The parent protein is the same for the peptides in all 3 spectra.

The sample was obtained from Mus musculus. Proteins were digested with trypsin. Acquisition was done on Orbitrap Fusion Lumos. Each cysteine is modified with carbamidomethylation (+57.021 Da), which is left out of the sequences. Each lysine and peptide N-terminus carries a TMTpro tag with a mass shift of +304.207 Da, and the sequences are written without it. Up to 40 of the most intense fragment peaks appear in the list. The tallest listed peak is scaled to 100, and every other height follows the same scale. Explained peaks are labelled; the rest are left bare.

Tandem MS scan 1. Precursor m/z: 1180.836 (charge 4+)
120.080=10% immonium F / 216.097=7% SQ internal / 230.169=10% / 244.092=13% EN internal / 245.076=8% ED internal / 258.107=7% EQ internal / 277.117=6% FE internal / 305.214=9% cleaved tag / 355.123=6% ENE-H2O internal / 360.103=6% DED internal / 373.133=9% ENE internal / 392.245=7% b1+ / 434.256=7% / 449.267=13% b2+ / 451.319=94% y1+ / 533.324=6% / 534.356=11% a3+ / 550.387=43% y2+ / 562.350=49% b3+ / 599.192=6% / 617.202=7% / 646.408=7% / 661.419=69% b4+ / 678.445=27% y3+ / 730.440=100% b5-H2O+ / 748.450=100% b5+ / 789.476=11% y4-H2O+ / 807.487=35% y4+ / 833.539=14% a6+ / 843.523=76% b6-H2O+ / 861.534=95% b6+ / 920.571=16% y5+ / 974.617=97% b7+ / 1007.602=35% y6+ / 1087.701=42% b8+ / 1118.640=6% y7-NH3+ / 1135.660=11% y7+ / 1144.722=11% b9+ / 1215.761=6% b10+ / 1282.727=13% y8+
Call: SGLVSIIIGAEDEDFENELEANSEDQNSQFQSLEQVK (99%)

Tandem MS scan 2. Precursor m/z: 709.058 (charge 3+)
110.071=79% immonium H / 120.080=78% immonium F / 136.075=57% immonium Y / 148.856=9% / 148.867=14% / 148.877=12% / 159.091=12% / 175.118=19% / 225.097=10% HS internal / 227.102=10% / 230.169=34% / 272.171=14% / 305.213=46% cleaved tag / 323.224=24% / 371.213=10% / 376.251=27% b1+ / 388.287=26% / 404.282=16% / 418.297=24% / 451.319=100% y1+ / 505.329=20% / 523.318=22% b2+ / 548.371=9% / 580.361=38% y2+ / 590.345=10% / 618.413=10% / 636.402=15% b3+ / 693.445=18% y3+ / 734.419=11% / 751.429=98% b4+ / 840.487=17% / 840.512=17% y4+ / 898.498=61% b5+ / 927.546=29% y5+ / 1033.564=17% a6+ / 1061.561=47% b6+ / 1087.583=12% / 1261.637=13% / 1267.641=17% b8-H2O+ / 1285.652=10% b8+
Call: AFLDFYHSFLEK (99%)

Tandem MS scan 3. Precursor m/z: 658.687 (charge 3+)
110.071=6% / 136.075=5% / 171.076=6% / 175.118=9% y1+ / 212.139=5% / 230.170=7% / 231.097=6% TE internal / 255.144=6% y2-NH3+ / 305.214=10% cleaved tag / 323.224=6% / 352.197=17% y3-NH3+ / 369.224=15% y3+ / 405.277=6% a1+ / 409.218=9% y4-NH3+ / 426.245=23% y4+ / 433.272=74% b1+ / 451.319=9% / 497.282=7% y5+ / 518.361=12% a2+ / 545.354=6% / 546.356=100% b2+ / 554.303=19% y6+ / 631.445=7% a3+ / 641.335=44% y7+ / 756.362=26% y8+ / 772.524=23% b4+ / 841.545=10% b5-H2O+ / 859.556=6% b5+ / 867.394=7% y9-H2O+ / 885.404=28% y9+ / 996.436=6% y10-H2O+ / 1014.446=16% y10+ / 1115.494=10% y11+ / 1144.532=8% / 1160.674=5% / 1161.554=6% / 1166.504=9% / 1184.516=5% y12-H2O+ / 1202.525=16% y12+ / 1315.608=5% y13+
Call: QILLSTEEDSGAGPPR (99%)

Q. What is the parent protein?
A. Rho guanine nucleotide exchange factor 1 (Arhgef1, Q61210).

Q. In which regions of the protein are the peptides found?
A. SGLVSIIIGAEDEDFENELEANSEDQNSQFQSLEQVK (15-51), AFLDFYHSFLEK (93-104), QILLSTEEDSGAGPPR (835-850).

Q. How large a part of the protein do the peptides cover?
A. Covered residues: 65/920 (7%).